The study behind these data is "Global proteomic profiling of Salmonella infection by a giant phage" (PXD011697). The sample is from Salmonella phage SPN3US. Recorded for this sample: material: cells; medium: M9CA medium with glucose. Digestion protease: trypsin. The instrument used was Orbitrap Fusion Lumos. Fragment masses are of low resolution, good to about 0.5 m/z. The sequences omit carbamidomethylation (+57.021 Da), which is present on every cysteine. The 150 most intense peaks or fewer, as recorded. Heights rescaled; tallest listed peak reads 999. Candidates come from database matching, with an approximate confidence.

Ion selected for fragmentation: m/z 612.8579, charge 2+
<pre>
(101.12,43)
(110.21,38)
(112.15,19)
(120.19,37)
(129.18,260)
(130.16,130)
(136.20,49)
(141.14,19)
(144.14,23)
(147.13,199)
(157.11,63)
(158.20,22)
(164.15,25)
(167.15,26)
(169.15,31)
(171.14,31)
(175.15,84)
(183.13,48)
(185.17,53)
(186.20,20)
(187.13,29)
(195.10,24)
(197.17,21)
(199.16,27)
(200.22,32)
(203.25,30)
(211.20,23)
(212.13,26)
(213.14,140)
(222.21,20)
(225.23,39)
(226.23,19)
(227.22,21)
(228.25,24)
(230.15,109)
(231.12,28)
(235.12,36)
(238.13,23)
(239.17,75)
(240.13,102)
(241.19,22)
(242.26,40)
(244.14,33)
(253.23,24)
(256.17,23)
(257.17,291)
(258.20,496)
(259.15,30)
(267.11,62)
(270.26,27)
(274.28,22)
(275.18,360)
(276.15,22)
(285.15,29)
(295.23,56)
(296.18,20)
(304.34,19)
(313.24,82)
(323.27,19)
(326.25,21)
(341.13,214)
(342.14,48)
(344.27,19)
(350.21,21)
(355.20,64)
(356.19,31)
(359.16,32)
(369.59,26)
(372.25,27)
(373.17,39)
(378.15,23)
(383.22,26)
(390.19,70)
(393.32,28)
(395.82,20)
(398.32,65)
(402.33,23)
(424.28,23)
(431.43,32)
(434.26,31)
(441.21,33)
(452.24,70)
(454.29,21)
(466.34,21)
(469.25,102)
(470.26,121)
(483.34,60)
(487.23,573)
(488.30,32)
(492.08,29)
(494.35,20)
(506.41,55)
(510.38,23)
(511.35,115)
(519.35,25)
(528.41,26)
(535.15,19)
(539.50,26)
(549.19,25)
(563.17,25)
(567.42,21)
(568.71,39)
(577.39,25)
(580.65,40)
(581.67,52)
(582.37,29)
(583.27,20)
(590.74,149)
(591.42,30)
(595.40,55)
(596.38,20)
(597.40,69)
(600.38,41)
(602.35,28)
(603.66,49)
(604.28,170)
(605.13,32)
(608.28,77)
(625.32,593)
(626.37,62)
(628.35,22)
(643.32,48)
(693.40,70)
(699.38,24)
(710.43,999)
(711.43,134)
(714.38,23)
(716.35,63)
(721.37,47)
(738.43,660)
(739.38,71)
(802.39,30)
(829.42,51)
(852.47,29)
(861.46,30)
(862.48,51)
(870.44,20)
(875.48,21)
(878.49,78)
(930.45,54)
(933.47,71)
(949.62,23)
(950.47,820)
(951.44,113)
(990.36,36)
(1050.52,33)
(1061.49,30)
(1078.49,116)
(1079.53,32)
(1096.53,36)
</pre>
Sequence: RIAGINIPDQK (secure)
Elemental formula: C53H93N17O16; Error: +2.1 ppm; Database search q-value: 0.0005; Precursor neutral mass: 1223.701 Da; Peptide ends: one end was not made by the enzyme; Order taken from the database: R1-I2
Fragment matches: 129.18 a1, 147.13 y1, 242.26 a2, 253.23 b2-NH3, 257.17 y2-H2O, 270.26 b2, 275.18 y2, 313.24 a3, 323.27 b3-H2O, 341.13 b3, 373.17 y3-NH3, 390.19 y3, 398.32 b4, 469.25 y4-H2O or y9-H2O++, 470.26 y4-NH3, 487.23 y4, 488.30 y4 M+1, 511.35 b5, 600.38 y5, 608.28 b6-NH3, 625.32 b6, 626.37 b6 M+1, 710.43 a7, 714.38 y6, 721.37 b7-NH3, 738.43 b7, 739.38 b7 M+1, 933.47 b9-NH3, 950.47 b9, 951.44 b9 M+1, 1078.49 b10, 1079.53 b10 M+1